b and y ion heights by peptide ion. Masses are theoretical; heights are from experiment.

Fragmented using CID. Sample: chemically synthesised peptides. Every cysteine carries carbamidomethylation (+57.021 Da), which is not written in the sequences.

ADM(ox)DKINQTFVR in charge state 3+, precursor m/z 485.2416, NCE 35
175.119 <5> (y1); 187.071 <12> (b2);
211.132 <2> (y3++); 261.655 <2> (y4++);
274.187 <8> (y2); 325.685 <3> (y5++);
334.107 <8> (b3); 382.706 <9> (y6++);
402.681 <9> (b7++); 421.256 <41> (y3);
439.248 <3> (y7++); 449.134 <8> (b4);
466.711 <21> (b8++); 503.296 <8> (y8++);
517.235 <8> (b9++); 522.303 <45> (y4);
560.809 <21> (y9++); 577.229 <5> (b5);
634.327 <100> (y10++); 640.303 <2> (b11++);
650.362 <15> (y5); 690.313 <9> (b6);
691.840 <18> (y11++); 764.405 <3> (y6);
804.356 <5> (b7)

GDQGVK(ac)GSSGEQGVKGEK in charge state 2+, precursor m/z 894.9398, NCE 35
333.177 <12> (y3); 358.136 <4> (b4);
429.701 <2> (b9++); 457.204 <5> (b5);
461.272 <13> (y4); 509.762 <1> (y10++);
553.278 <1> (y11++); 560.340 <3> (y5);
581.789 <4> (y12++); 615.273 <1> (b13++);
617.362 <16> (y6); 627.310 <11> (b6);
666.841 <26> (y13++); 684.331 <4> (b7);
716.376 <5> (y14++); 728.855 <13> (b15++);
745.420 <31> (y7); 771.363 <4> (b8);
808.916 <70> (y16++); 821.887 <2> (b17++);
858.395 <5> (b9); 866.429 <3> (y17++);
874.463 <7> (y8); 915.417 <1> (b10);
931.484 <20> (y9); 1018.516 <24> (y10);
1044.459 <5> (b11); 1105.548 <21> (y11);
1162.570 <100> (y12); 1172.518 <5> (b12);
1229.539 <2> (b13); 1328.608 <10> (b14);
1332.675 <43> (y13); 1431.744 <2> (y14);
1456.703 <9> (b15); 1488.765 <2> (y15);
1642.767 <4> (b17)

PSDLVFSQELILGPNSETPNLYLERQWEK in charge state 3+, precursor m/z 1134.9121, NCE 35
413.203 <4> (b4); 494.764 <1> (y7++);
512.271 <4> (b5); 576.296 <2> (y8++);
659.340 <5> (b6); 738.386 <6> (y11++);
746.372 <4> (b7); 788.910 <3> (y12++);
853.431 <2> (y13++); 874.430 <2> (b8);
875.437 <3> (y6); 896.947 <3> (y14++);
953.968 <1> (y15++); 988.521 <3> (y7);
1002.495 <27> (y16++); 1003.473 <13> (b9);
1031.005 <100> (y17++); 1087.547 <47> (y18++);
1116.557 <11> (b10); 1144.089 <1> (y19++);
1151.584 <2> (y8); 1200.632 <16> (y20++);
1229.641 <10> (b11); 1264.668 <5> (y9);
1342.725 <15> (b12); 1372.698 <25> (y23++);
1399.747 <4> (b13); 1446.232 <61> (y24++);
1475.764 <3> (y11); 1495.767 <18> (y25++);
1496.800 <6> (b14); 1552.309 <2> (y26++);
1564.290 <1> (b27++); 1576.812 <2> (y12);
1609.822 <3> (y27++); 1610.842 <4> (b15);
1628.812 <2> (b28++); 1927.965 <1> (b18)

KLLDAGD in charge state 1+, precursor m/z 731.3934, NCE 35
242.186 <4> (b2); 262.103 <9> (y3);
355.270 <32> (b3); 377.130 <8> (y4);
470.297 <100> (b4); 490.214 <27> (y5);
541.334 <86> (b5); 598.356 <51> (b6);
603.298 <25> (y6)